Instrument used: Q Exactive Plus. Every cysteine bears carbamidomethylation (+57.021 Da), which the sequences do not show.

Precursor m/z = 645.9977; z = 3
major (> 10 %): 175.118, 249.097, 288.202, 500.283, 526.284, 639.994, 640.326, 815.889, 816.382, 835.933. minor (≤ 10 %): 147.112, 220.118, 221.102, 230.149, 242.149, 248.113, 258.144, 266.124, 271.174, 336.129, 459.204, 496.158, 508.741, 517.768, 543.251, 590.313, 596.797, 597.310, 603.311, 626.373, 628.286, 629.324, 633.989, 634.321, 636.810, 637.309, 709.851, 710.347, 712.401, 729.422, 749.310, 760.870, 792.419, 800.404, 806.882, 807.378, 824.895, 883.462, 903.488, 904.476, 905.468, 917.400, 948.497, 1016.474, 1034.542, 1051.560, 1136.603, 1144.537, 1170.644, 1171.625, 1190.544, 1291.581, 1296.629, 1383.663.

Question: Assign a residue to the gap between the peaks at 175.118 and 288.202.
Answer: The interval measures 113.084 and matches leucine or isoleucine (L/I), residue mass 113.084.

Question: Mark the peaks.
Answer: y1 +R = 175.118; y2 +I = 288.202; y4 +PD = 500.283; y6 +TK = 729.422; y8 +SS = 903.488; y11 +PAV = 1170.644; y13(2+) +PR = 712.401; y14(2+) +C = 792.419; y15(2+) +S = 835.933; y16(3+) +H = 603.311; b2 +QH = 266.124; b15(2+) = 824.895; y2-NH3 = 271.174; b2-H2O = 248.113; b2-NH3 = 249.097; b3-NH3 = 336.129; b4-NH3 = 496.158; b6-NH3 = 749.310; b8-NH3 = 917.400; b8-NH3(2+) = 459.204; b9-NH3 = 1016.474; b9-NH3(2+) = 508.741; b11-NH3 = 1190.544; b12-NH3 = 1291.581; b13-H2O(2+) = 709.851; b13-NH3(2+) = 710.347; b15-H2O(2+) = 815.889; b15-NH3(2+) = 816.382; p-H2O(3+) = 639.994; p-NH3(3+) = 640.326; internal-TK = 230.149; internal-AVS = 258.144; y8 iso1 = 904.476; y8 iso2 = 905.468

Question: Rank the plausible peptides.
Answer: QHSCPRPAVSSTKPDIR - secure